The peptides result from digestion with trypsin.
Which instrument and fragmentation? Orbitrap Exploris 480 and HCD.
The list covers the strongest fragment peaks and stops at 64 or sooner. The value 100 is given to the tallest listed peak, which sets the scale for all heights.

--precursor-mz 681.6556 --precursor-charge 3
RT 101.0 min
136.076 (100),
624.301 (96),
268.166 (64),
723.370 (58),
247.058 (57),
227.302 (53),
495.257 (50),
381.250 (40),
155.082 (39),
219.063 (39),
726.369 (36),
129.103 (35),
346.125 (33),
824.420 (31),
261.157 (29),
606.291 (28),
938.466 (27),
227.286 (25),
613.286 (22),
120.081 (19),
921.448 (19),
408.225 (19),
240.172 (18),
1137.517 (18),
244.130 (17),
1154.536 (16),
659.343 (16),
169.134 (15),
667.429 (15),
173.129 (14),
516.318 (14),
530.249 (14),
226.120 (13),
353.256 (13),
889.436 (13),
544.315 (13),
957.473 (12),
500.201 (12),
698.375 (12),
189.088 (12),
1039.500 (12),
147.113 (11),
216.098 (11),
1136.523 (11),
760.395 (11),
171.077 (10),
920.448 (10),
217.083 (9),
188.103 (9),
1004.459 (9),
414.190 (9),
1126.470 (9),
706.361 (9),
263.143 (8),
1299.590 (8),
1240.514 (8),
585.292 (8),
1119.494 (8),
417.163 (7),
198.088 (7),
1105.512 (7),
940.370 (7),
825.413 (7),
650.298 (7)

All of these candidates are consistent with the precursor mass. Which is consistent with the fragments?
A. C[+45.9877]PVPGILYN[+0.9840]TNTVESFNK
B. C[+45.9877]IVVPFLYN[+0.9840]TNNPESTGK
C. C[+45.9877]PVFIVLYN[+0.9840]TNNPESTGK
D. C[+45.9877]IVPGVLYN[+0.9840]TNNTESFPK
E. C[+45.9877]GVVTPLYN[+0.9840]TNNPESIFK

A, i.e. C[+45.9877]PVPGILYN[+0.9840]TNTVESFNK.

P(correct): 0.99
Peak assignments:
120.081 → imm F
129.103 → y1-H2O
136.076 → imm Y
147.113 → y1
155.082 → internal PG
188.103 → internal TN-CO
189.088 → internal N[+0.9840]T-CO
198.088 → internal TN-H2O
216.098 → internal TN
217.083 → internal N[+0.9840]T
219.063 → a2
244.130 → y2-NH3
247.058 → b2
261.157 → y2
268.166 → internal PGI
346.125 → b3
381.250 → internal PGIL
408.225 → y3
495.257 → y4
500.201 → b5
544.315 → internal PGILY
585.292 → a6
606.291 → y5-H2O
613.286 → b6
624.301 → y5
650.298 → y11-H2O^2
659.343 → internal PGILYN[+0.9840]
698.375 → a7
723.370 → y6
726.369 → b7
824.420 → y7
889.436 → b8
920.448 → y8-H2O
938.466 → y8
1004.459 → b9
1039.500 → y9
1105.512 → b10
1136.523 → y10-H2O
1137.517 → y10-NH3
1154.536 → y10
1299.590 → y11-H2O